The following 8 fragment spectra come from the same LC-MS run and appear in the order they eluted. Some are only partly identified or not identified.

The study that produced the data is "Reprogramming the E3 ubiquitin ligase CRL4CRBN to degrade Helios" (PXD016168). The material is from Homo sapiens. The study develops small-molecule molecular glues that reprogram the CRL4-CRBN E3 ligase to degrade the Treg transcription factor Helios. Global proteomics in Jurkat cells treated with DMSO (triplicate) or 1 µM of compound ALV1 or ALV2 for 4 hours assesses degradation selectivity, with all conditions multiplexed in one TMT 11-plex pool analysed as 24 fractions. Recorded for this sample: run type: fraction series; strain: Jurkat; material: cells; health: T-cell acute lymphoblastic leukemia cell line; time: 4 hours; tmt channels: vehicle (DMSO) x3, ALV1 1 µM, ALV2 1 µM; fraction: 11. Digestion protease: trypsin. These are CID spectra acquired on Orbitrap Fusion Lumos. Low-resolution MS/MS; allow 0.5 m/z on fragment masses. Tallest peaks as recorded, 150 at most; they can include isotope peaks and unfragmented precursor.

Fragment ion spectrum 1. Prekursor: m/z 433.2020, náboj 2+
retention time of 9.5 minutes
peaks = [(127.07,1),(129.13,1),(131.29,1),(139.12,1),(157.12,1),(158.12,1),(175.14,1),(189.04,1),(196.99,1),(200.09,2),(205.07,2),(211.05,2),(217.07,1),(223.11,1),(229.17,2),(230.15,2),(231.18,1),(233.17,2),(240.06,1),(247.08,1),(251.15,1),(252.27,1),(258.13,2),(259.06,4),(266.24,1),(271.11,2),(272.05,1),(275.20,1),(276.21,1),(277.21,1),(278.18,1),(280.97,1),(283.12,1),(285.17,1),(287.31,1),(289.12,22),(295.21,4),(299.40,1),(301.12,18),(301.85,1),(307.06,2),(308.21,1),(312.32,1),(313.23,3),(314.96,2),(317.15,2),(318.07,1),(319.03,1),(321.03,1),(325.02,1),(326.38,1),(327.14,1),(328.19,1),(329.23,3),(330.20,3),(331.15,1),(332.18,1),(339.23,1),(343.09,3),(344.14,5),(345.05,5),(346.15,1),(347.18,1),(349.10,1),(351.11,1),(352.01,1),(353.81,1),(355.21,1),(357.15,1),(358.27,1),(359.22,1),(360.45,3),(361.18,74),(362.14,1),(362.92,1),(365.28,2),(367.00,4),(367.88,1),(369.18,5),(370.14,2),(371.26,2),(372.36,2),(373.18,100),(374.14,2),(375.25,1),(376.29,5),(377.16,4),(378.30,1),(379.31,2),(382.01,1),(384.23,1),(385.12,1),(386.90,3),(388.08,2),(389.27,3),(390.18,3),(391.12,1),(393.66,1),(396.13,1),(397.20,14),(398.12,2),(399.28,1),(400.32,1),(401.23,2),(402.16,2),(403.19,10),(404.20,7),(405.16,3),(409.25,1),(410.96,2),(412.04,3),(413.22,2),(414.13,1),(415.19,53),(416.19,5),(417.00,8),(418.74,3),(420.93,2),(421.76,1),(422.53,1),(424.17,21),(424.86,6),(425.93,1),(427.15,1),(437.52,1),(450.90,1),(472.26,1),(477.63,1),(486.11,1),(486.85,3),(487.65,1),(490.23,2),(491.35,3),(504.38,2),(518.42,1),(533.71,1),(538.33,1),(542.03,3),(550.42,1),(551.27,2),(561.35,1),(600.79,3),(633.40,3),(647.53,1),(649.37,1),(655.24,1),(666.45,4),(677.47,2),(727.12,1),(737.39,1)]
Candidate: no confident match

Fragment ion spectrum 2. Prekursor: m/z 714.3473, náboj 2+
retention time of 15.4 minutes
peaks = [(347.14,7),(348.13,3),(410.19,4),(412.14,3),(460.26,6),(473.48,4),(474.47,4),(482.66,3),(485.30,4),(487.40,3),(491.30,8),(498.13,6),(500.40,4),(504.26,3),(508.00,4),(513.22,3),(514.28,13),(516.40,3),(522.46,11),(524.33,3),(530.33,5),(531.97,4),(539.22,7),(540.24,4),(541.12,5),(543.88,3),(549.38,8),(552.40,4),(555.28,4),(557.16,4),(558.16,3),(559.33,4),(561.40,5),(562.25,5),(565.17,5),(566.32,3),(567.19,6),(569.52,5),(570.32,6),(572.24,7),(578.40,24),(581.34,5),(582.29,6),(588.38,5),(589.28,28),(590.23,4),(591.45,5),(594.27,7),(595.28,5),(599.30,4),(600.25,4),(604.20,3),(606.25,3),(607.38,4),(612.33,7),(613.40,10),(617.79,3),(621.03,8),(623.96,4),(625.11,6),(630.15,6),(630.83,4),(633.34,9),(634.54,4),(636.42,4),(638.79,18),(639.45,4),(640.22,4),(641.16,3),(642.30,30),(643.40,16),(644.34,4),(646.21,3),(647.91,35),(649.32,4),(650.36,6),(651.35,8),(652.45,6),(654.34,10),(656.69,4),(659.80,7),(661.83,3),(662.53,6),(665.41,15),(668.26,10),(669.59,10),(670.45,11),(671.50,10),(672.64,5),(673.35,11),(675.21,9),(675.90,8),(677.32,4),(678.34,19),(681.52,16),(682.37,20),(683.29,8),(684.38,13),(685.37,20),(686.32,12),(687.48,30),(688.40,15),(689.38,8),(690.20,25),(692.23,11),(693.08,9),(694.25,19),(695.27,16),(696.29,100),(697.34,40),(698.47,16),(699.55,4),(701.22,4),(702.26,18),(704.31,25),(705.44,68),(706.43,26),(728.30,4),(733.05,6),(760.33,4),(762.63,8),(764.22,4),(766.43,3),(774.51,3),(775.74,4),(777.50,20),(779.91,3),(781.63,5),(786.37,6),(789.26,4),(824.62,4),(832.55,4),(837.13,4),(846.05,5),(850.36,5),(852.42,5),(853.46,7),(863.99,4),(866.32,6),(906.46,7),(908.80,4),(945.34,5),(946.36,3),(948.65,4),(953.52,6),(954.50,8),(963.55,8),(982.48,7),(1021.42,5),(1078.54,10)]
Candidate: no reliable match

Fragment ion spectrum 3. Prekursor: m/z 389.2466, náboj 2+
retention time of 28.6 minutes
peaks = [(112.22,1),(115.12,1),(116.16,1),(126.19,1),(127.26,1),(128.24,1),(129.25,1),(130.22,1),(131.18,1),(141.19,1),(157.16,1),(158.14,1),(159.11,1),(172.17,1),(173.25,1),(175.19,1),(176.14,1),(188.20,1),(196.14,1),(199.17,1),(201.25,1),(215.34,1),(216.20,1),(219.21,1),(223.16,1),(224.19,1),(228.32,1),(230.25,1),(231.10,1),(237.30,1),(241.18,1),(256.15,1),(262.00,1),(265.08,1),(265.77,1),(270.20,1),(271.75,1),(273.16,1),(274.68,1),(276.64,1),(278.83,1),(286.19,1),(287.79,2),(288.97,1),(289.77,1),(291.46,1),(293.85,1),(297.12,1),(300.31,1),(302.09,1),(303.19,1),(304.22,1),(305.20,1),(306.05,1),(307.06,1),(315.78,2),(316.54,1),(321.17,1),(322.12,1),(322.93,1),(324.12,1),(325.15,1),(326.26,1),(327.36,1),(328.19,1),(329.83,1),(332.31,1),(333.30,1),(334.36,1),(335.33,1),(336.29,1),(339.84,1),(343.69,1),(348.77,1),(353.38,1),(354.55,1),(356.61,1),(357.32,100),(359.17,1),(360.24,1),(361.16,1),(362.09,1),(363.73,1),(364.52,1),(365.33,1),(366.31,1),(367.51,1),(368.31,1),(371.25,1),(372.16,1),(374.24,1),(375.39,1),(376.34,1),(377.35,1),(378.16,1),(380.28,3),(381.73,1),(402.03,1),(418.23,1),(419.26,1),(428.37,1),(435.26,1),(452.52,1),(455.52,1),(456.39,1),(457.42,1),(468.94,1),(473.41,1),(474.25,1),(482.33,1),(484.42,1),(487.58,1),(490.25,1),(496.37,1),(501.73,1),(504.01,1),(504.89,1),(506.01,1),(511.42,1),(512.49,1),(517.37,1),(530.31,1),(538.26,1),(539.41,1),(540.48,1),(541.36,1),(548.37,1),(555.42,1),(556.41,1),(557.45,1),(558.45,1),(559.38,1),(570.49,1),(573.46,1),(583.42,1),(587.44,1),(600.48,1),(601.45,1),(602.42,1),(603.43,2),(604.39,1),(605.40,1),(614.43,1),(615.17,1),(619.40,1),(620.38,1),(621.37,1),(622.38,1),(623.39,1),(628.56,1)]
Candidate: unknown

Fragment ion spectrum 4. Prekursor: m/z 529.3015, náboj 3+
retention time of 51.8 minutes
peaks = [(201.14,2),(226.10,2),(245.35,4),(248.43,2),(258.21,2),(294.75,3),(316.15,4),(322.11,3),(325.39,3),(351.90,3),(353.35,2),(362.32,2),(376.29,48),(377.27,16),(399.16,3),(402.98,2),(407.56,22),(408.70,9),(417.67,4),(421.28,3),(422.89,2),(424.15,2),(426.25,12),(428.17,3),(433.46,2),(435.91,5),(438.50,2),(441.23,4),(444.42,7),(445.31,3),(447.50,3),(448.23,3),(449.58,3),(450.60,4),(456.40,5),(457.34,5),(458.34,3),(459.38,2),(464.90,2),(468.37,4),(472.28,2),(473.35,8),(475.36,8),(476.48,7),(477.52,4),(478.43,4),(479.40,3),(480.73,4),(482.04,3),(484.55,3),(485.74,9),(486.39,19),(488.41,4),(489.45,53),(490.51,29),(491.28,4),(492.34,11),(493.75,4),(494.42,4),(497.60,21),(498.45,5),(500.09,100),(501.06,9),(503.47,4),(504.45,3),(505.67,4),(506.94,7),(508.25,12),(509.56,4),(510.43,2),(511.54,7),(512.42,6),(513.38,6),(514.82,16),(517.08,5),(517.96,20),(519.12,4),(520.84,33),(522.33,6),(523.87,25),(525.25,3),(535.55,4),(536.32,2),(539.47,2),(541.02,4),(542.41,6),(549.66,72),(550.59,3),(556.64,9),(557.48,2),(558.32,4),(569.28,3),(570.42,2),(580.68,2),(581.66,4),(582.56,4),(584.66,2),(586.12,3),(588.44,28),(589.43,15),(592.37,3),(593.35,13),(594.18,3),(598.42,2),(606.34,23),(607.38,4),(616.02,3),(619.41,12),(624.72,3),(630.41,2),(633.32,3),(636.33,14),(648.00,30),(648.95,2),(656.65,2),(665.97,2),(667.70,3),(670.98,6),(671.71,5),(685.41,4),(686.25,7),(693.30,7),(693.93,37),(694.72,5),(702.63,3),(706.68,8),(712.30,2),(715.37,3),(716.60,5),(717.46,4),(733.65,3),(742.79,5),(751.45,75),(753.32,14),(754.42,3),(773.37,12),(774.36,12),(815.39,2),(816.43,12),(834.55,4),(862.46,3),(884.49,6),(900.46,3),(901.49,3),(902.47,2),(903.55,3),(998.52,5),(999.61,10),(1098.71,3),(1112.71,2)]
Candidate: unknown

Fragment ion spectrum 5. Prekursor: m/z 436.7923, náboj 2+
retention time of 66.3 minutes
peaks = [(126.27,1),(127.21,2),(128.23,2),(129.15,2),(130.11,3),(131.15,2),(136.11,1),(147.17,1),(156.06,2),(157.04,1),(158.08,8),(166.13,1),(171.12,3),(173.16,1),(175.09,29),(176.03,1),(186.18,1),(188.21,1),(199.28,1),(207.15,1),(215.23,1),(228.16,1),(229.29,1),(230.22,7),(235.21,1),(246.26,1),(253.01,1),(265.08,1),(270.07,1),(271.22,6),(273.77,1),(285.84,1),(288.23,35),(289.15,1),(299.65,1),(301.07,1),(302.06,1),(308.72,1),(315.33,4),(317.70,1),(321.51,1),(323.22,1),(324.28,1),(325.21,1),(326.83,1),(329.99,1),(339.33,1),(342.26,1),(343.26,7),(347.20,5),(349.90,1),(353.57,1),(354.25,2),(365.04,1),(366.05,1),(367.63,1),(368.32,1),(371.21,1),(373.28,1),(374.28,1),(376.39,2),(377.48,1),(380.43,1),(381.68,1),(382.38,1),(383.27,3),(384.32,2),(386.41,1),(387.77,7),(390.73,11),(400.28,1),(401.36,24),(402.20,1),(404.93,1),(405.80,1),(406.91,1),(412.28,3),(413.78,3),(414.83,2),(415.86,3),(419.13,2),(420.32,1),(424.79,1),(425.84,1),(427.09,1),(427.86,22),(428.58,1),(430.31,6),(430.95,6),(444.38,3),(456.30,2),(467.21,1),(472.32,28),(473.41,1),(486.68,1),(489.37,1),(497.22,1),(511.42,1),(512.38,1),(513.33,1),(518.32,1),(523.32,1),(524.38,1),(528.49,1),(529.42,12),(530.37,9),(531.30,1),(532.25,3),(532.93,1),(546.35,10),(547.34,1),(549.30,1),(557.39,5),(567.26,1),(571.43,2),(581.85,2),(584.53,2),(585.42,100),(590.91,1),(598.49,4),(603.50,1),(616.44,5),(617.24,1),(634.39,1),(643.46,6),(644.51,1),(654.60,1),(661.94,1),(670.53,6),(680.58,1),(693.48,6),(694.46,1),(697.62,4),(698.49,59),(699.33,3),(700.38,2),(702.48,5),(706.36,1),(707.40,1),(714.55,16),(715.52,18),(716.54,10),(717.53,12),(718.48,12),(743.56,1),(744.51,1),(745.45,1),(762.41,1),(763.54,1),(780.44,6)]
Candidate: none found

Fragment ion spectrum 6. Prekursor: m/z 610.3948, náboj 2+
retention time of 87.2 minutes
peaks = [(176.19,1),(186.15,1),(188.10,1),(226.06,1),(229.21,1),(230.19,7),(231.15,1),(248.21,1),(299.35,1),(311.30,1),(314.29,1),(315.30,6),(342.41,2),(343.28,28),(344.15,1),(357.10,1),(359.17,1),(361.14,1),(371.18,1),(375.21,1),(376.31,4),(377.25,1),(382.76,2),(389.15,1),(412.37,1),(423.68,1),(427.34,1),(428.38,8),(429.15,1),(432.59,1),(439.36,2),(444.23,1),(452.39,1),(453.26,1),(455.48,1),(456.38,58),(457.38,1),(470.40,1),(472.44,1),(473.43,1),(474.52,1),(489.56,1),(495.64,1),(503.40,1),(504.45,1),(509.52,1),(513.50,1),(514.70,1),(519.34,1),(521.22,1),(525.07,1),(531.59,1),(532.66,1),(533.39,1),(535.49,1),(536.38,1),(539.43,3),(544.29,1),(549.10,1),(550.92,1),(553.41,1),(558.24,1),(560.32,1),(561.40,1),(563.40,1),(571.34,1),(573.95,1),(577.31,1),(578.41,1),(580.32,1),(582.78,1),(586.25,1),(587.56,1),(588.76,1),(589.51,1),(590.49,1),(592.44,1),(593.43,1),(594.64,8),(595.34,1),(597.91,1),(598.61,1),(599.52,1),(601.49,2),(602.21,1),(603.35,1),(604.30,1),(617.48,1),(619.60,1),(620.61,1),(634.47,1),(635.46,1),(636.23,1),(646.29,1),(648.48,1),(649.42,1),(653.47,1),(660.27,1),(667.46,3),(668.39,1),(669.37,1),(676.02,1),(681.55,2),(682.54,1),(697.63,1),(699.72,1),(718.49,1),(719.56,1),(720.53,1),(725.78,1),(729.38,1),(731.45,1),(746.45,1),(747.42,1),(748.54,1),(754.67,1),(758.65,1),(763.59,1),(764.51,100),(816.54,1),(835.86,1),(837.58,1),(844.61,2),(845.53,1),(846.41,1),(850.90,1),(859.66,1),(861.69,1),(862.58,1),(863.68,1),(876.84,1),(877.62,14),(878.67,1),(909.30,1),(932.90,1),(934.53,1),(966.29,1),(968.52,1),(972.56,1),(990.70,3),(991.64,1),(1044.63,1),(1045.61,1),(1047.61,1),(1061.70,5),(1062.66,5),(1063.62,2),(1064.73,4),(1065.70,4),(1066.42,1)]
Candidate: (tmt)-LIPGAYK(tmt) (0.85)
Molecular formula: C53[13C]8H100N10[15N]2O13
Annotated peaks: 315.30 a1, 343.28 b1, 376.31 y1, 377.25 y1+i, 382.76 y5(2+), 428.38 a2, 456.38 b2, 457.38 b2+i, 539.43 y2, 601.49 parent-H2O(2+), 667.46 y4, 668.39 y4+i, 681.55 b5, 682.54 b5+i, 764.51 y5, 877.62 y6, 878.67 y6+i

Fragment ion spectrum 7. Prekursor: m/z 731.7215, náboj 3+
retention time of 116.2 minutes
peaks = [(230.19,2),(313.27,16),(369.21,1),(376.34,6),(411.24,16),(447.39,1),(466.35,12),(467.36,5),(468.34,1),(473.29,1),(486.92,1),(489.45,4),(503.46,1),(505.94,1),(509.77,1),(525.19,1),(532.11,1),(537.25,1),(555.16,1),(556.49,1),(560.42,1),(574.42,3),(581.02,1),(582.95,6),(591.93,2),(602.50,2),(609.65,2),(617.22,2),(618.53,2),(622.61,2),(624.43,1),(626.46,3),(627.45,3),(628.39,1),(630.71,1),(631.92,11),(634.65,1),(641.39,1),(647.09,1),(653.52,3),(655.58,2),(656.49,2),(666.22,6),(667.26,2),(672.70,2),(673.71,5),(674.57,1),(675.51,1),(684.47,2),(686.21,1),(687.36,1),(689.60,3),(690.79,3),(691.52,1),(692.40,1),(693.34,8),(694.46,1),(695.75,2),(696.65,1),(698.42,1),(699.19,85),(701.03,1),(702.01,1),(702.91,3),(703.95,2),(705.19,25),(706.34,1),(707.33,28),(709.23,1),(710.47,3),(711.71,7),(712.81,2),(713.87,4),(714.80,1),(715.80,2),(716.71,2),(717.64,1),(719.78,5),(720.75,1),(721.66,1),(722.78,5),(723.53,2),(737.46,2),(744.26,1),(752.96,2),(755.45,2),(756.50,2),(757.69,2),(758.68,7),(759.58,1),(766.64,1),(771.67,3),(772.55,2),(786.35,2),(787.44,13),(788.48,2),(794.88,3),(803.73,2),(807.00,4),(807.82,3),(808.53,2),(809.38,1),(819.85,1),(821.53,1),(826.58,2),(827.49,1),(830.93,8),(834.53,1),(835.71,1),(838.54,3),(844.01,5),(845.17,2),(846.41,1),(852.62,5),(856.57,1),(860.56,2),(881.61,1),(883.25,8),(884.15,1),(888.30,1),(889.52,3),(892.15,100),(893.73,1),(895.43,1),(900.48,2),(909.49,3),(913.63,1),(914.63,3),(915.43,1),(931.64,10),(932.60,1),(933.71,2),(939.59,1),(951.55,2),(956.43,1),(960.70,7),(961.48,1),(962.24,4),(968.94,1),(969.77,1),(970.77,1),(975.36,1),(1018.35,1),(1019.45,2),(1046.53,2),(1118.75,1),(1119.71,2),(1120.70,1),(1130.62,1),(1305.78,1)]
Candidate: no reliable match

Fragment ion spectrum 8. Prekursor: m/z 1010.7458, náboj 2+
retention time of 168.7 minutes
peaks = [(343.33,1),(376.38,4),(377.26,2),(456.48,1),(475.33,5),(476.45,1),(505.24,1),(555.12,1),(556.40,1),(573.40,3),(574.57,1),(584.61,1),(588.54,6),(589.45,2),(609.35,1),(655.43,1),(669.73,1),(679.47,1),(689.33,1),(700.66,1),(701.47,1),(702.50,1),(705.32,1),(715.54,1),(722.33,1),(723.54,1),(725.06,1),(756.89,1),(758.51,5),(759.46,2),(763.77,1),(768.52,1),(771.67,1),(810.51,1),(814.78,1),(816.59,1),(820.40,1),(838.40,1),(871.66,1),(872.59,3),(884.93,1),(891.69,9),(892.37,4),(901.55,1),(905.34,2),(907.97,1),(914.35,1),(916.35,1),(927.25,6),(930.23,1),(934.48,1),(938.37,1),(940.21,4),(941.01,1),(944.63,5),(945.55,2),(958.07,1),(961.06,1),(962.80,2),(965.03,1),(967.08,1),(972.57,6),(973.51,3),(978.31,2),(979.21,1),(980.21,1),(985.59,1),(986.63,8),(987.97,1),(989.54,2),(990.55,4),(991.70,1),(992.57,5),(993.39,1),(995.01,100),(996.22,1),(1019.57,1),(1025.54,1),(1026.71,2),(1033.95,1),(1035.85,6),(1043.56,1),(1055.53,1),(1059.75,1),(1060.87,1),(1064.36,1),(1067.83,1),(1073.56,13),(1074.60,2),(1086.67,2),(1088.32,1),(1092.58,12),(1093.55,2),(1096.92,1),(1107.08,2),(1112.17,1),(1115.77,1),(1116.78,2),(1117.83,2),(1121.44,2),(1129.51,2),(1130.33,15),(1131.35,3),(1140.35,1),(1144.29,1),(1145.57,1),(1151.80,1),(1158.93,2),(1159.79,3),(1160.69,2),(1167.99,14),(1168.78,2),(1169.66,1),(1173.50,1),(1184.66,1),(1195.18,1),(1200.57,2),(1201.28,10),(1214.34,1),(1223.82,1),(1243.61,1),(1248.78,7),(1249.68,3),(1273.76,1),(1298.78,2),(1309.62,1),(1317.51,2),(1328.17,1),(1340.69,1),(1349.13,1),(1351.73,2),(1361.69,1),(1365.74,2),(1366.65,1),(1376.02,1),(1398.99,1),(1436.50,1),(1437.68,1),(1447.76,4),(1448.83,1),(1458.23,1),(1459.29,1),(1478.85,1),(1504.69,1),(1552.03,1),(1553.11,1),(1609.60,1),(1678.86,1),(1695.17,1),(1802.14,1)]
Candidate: unidentified